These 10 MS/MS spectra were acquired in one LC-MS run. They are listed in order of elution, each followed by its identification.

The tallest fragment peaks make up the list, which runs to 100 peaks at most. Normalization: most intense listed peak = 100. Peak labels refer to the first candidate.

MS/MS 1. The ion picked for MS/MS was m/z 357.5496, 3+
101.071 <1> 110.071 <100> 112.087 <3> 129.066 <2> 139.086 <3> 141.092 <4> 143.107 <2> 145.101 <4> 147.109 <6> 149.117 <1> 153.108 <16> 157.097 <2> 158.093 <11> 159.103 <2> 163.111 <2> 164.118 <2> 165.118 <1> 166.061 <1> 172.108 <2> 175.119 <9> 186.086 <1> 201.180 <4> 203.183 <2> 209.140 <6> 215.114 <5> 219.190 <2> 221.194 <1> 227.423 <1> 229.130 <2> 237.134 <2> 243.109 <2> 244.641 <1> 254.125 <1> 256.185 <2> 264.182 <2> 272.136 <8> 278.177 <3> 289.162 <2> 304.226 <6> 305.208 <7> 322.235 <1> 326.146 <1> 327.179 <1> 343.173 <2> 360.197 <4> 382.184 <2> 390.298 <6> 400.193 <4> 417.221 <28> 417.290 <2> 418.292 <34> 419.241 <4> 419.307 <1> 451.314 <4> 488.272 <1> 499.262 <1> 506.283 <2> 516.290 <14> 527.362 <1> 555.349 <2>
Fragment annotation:
mz,ion
175.12,y1
289.16,y3
360.20,y4
417.22,y5
516.29,y6
327.18,y7^2+
418.29,b1
555.35,b2
278.18,b2^2+
158.09,y1-NH3
215.11,y2-NH3
272.14,y3-NH3
343.17,y4-NH3
400.19,y5-NH3
499.26,y6-NH3
390.30,a1
527.36,a2
101.07,int GA-CO
129.07,int GA
157.10,int VG
186.09,int GAG
209.14,int HV-CO
237.13,int HV
243.11,int GAGG
110.07,imm H
112.09,imm R-NH3
Match: (+304.21)-LHVGAGGR
Assignment confidence: 99%
Modifications: an iTRAQ 8-plex tag on the N-terminus; Intensity explained: 72%; Measured neutral mass: 1069.627 Da

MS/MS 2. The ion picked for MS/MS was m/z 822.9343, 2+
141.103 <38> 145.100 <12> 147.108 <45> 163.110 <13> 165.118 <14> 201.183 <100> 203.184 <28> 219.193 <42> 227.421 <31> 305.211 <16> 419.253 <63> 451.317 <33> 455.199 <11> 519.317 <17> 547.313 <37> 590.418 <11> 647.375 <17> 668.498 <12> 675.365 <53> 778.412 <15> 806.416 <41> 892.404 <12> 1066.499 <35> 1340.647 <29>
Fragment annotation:
mz,ion
451.32,y1
419.25,b1
547.31,b2
675.37,b3
806.42,b4
1066.50,b6
519.32,a2
647.38,a3
778.41,a4
305.21,intact tag
Match: (+304.21)-NQQMMEQK(+304.21)
Assignment confidence: 98%
Modifications: an iTRAQ 8-plex tag on the N-terminus and an iTRAQ 8-plex tag on K8; Intensity explained: 45%; Measured neutral mass: 1643.854 Da

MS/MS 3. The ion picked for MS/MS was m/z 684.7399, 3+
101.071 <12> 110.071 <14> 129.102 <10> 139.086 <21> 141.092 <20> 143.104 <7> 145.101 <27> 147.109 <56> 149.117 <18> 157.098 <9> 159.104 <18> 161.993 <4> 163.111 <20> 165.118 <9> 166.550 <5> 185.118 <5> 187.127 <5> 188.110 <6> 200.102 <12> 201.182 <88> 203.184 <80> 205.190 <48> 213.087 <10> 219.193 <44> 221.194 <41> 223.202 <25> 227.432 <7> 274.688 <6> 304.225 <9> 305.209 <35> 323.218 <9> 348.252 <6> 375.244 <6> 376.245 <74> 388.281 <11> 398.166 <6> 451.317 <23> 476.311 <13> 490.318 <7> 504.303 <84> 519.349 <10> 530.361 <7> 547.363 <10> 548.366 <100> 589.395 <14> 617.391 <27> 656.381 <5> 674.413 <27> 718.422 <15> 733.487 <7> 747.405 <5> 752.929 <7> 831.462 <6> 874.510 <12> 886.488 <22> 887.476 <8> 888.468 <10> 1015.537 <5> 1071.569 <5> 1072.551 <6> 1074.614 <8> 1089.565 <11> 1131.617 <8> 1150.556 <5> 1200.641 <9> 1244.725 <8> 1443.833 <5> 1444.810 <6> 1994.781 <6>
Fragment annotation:
mz,ion
451.32,y1
548.37,y2
274.69,y2^2+
519.35,y4^2+
718.42,y8^2+
376.25,b1
504.30,b2
617.39,b3
674.41,b4
886.49,b6
1015.54,b7
1072.55,b8
752.93,b9^2+
530.36,y2-H2O
348.25,a1
476.31,a2
589.40,a3
101.07,imm Q
305.21,intact tag
Match: (+304.21)-AQLGPDEGK(+304.21)PK(+304.21)
Assignment confidence: 99%
Modifications: an iTRAQ 8-plex tag on the N-terminus, an iTRAQ 8-plex tag on K9 and an iTRAQ 8-plex tag on K11; Intensity explained: 38%; Measured neutral mass: 2051.198 Da

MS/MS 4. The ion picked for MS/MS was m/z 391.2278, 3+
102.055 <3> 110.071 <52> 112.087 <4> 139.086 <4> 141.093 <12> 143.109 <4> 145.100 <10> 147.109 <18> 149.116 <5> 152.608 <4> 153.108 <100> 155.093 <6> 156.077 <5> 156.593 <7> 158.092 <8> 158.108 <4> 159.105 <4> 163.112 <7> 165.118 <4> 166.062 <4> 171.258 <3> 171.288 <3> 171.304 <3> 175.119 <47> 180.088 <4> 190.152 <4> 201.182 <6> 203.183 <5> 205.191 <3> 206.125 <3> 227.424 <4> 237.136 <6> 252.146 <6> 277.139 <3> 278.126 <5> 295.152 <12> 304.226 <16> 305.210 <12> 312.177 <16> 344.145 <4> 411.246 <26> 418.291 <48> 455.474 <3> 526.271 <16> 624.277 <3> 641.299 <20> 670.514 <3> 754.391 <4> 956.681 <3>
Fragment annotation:
mz,ion
175.12,y1
312.18,y2
156.59,y2^2+
411.25,y3
206.13,y3^2+
526.27,y4
641.30,y5
754.39,y6
418.29,b1
158.09,y1-NH3
295.15,y2-NH3
624.28,y5-NH3
237.14,int VH
344.15,int IDD
110.07,imm H
112.09,imm R-NH3
305.21,intact tag
Match: (+304.21)-LIDDVHR
Assignment confidence: 99%
Modifications: an iTRAQ 8-plex tag on the N-terminus; Intensity explained: 52%; Measured neutral mass: 1170.662 Da

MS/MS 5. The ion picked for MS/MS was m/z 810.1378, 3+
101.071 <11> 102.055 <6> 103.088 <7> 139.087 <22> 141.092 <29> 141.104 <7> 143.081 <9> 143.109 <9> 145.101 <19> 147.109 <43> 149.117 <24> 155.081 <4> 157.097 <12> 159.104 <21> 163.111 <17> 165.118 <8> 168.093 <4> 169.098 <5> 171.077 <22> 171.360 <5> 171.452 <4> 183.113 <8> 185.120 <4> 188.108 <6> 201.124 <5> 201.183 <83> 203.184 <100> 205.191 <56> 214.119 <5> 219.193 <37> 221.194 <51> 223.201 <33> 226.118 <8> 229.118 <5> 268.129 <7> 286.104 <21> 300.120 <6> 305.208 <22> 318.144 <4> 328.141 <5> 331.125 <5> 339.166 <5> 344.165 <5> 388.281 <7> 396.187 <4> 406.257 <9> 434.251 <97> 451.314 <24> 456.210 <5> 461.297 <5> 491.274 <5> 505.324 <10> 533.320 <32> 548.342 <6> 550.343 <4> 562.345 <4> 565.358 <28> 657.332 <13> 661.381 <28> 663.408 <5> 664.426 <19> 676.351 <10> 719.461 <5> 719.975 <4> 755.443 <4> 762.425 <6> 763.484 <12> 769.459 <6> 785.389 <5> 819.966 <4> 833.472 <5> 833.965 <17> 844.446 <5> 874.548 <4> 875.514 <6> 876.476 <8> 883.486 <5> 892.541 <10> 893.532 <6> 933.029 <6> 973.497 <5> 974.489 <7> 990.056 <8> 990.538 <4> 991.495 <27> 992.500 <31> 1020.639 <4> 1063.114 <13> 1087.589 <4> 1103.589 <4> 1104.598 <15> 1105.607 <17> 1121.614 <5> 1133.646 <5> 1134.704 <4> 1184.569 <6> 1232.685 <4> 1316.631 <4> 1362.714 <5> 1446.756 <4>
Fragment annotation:
mz,ion
451.31,y1
565.36,y2
664.43,y3
763.48,y4
892.54,y5
719.46,y7^2+
434.25,b1
533.32,b2
661.38,b3
762.43,b4
876.48,b5
991.50,b6
1104.60,b7
833.47,b9^2+
548.34,y2-NH3
875.51,y5-NH3
973.50,b6-H2O
974.49,b6-NH3
406.26,a1
505.32,a2
331.13,int TND
101.07,imm Q
102.06,imm E
305.21,intact tag
992.50,b6 isotope
1105.61,b7 isotope
Match: (+304.21)-EVQTNDLK(+304.21)EVVNK(+304.21)
Assignment confidence: 99%
Modifications: an iTRAQ 8-plex tag on the N-terminus, an iTRAQ 8-plex tag on K8 and an iTRAQ 8-plex tag on K13; Intensity explained: 33%; Measured neutral mass: 2427.392 Da

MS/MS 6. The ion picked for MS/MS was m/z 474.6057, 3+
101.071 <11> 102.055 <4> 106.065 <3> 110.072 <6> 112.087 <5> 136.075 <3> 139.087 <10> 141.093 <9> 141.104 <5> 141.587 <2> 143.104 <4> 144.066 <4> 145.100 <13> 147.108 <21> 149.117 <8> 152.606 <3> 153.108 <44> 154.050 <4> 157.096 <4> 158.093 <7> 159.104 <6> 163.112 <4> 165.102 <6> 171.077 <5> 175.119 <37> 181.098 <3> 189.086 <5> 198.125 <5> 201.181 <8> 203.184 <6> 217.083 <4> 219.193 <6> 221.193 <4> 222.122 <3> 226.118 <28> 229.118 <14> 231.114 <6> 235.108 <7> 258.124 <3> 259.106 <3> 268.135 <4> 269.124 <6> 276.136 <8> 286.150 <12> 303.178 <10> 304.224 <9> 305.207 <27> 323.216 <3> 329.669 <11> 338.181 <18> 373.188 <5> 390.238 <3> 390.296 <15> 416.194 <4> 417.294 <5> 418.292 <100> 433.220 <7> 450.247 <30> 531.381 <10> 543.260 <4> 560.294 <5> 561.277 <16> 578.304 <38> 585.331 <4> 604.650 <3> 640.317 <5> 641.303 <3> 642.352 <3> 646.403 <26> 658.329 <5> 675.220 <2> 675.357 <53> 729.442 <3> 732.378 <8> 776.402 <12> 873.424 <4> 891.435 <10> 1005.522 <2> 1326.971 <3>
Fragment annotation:
mz,ion
175.12,y1
303.18,y2
450.25,y3
578.30,y4
675.36,y5
338.18,y5^2+
776.40,y6
891.44,y7
418.29,b1
531.38,b2
646.40,b3
158.09,y1-NH3
286.15,y2-NH3
433.22,y3-NH3
560.29,y4-H2O
561.28,y4-NH3
658.33,y5-NH3
329.67,y5-NH3^2+
873.42,y7-H2O
729.44,b4-H2O
390.30,a1
189.09,int DT-CO
198.13,int PQ-CO
217.08,int DT
226.12,int PQ
229.12,int ID
276.14,int QF
373.19,int PQF
101.07,imm Q
112.09,imm R-NH3
Match: (+304.21)-IIDTPQFQR
Assignment confidence: 99%
Modifications: an iTRAQ 8-plex tag on the N-terminus; Intensity explained: 62%; Measured neutral mass: 1420.795 Da

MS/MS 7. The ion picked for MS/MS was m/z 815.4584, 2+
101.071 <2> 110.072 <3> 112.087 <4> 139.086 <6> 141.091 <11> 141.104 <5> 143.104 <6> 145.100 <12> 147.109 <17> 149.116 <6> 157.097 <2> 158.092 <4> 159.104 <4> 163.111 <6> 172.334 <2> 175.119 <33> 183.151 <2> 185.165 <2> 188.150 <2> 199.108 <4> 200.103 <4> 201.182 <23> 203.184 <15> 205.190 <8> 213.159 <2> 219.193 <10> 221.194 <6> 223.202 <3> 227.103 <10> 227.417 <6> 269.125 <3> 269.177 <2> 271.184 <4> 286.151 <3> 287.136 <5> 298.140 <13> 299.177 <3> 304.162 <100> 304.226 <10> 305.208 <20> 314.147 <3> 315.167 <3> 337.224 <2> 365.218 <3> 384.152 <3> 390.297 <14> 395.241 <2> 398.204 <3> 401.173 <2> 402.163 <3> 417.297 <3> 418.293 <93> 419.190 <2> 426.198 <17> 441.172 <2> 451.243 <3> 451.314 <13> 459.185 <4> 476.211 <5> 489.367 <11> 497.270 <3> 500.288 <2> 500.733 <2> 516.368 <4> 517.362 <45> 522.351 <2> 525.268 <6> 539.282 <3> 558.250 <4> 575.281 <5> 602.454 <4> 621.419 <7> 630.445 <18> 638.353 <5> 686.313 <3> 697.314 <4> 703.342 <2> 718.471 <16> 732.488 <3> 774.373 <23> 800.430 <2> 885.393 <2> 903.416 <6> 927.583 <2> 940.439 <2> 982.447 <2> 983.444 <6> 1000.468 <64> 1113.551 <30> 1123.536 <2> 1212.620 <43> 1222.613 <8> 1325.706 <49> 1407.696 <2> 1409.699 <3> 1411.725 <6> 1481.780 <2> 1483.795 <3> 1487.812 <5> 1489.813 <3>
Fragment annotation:
mz,ion
175.12,y1
304.16,y2
419.19,y3
476.21,y4
575.28,y5
703.34,y6
774.37,y7
903.42,y8
1000.47,y9
500.73,y9^2+
1113.55,y10
1212.62,y11
418.29,b1
517.36,b2
630.45,b3
927.58,b6
158.09,y1-NH3
286.15,y2-H2O
287.14,y2-NH3
401.17,y3-H2O
402.16,y3-NH3
459.19,y4-NH3
558.25,y5-NH3
686.31,y6-NH3
885.39,y8-H2O
982.45,y9-H2O
983.44,y9-NH3
390.30,a1
489.37,a2
602.45,a3
157.10,int VG
185.17,int VL-CO
199.11,int PE-CO
200.10,int AQ
213.16,int VL
227.10,int PE
298.14,int PEA
426.20,int PEAQ
525.27,int PEAQV
101.07,imm Q
112.09,imm R-NH3
Match: (+304.21)-LVLPEAQVGDER
Assignment confidence: 99%
Modifications: an iTRAQ 8-plex tag on the N-terminus; Intensity explained: 62%; Measured neutral mass: 1628.902 Da

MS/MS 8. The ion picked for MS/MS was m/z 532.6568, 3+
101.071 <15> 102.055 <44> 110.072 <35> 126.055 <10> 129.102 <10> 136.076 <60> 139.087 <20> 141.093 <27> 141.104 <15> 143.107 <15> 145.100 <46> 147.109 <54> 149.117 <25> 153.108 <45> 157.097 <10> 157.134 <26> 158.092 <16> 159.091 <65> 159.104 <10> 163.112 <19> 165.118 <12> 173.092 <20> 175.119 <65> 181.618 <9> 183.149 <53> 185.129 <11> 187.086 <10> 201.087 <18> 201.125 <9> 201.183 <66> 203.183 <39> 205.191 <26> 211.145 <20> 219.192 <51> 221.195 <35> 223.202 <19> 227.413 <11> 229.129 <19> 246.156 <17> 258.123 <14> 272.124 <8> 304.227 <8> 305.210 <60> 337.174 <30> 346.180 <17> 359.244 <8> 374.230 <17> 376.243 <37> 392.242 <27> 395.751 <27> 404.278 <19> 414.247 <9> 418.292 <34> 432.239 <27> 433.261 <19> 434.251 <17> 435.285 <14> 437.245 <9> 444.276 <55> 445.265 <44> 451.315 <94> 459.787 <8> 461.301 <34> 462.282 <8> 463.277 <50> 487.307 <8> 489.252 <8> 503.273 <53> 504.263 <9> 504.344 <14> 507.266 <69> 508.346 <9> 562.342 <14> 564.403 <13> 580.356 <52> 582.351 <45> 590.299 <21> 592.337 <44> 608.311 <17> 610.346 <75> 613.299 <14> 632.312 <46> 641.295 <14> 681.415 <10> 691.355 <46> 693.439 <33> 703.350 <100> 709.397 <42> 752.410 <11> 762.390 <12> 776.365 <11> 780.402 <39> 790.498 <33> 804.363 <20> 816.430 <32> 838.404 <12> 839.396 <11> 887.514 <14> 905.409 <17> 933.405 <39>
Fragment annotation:
mz,ion
451.32,y1
580.36,y2
693.44,y3
790.50,y4
395.75,y4^2+
444.28,y5^2+
376.24,b1
463.28,b2
610.35,b3
562.34,y2-H2O
445.27,b2-H2O
592.34,b3-H2O
435.29,a2
582.35,a3
102.06,imm E
305.21,intact tag
Match: (+304.21)-ASFVPPLEK(+304.21)
Assignment confidence: 99%
Modifications: an iTRAQ 8-plex tag on the N-terminus and an iTRAQ 8-plex tag on K9; Intensity explained: 26%; Measured neutral mass: 1594.949 Da

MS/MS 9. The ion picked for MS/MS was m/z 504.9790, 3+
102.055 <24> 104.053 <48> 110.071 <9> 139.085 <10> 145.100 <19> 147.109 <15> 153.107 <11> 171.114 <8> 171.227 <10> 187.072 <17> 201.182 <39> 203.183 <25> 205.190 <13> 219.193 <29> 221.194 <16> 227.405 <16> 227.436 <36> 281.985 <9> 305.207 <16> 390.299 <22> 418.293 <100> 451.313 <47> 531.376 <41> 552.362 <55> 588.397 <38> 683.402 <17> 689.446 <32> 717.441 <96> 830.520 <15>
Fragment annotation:
mz,ion
451.31,y1
552.36,y2
683.40,y3
418.29,b1
531.38,b2
588.40,b3
717.44,b4
830.52,b5
390.30,a1
689.45,a4
187.07,int GE
102.06,imm E
104.05,imm M
Match: (+304.21)-LLGEIMTK(+304.21)
Assignment confidence: 99%
Modifications: an iTRAQ 8-plex tag on the N-terminus and an iTRAQ 8-plex tag on K8; Intensity explained: 66%; Measured neutral mass: 1511.915 Da

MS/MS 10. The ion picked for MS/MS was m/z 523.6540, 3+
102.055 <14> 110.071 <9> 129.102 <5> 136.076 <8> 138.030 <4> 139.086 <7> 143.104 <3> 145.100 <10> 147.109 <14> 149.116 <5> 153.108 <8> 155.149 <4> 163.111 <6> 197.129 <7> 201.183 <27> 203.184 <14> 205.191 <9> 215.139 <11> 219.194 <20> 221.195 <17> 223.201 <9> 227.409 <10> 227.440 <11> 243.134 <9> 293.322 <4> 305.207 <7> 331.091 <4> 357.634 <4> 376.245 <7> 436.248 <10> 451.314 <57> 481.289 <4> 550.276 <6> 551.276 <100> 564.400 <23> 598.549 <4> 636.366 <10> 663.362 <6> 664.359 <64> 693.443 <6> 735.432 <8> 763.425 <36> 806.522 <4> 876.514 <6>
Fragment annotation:
mz,ion
451.31,y1
564.40,y2
693.44,y3
806.52,y4
436.25,b1
551.28,b2
664.36,b3
763.43,b4
876.51,b5
636.37,a3
735.43,a4
215.14,int LE-CO
243.13,int LE
102.06,imm E
Match: (+304.21)-MDLVLELK(+304.21)
Assignment confidence: 99%
Modifications: an iTRAQ 8-plex tag on the N-terminus and an iTRAQ 8-plex tag on K8; Intensity explained: 59%; Measured neutral mass: 1567.940 Da

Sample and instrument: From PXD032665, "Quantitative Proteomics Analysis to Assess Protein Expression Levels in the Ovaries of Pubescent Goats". The sample under study is from Capra hircus. Recorded for this sample: strain: Anhui white goat; material: ovary; itraq mix: prepubertal and pubertal ovaries. Cleaved with trypsin. Data acquired on Q Exactive HF.